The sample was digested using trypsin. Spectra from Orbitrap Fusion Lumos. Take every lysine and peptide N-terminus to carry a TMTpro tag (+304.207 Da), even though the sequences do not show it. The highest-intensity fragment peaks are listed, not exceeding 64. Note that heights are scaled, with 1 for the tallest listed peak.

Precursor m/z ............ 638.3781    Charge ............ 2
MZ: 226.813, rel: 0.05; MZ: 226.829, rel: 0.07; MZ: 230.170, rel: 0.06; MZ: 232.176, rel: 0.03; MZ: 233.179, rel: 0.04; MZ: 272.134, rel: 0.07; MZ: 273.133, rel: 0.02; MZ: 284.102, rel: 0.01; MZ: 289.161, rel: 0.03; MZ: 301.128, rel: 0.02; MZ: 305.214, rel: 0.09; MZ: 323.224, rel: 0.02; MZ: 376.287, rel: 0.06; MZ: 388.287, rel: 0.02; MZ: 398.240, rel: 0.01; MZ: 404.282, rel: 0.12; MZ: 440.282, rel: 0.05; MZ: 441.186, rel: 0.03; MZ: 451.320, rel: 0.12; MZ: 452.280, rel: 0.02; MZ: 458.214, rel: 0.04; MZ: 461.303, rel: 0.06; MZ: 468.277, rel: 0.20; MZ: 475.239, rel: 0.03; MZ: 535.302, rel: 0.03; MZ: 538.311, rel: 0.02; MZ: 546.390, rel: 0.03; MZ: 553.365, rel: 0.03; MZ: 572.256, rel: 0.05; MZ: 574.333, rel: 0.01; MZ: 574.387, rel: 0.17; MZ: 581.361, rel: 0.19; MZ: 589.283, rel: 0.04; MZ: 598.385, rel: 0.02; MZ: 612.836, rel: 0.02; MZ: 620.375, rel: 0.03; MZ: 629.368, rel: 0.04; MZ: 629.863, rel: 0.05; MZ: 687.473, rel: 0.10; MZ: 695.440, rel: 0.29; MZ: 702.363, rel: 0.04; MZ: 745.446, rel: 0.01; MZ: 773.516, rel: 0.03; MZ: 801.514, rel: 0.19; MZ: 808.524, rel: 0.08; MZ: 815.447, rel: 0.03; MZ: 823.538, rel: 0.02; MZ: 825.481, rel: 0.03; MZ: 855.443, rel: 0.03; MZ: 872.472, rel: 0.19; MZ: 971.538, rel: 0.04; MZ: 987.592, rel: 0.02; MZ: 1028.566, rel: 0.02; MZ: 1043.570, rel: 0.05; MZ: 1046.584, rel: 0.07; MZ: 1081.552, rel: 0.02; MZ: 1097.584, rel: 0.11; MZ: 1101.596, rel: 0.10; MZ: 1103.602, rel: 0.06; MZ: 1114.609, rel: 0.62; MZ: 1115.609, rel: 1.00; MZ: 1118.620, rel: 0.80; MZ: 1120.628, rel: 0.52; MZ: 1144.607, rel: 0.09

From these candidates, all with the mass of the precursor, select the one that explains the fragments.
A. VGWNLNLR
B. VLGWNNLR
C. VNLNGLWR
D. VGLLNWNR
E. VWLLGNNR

The answer is VGLLNWNR, option D.

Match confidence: 99%
Peak assignments:
| m/z | ion |
|---|---|
| 872.472 | y7 |
| 801.514 | b5 |
| 574.387 | b3 |
| 404.282 | b1 |
| 687.473 | b4 |
| 305.214 | tag ion |
| 272.134 | y2-17 |
| 376.287 | a1 |
| 461.303 | b2 |
| 629.863 | prec-17(2+) |
| 572.256 | y4-17 |
| 458.214 | y3-17 |
| 589.283 | y4 |
| 629.368 | prec-18(2+) |
| 702.363 | y5 |
| 773.516 | a5 |
| 475.239 | y3 |
| 289.161 | y2 |
| 855.443 | y7-17 |
| 546.390 | a3 |
| 815.447 | y6 |
| 987.592 | b6 |
| 398.240 | GLLN internal |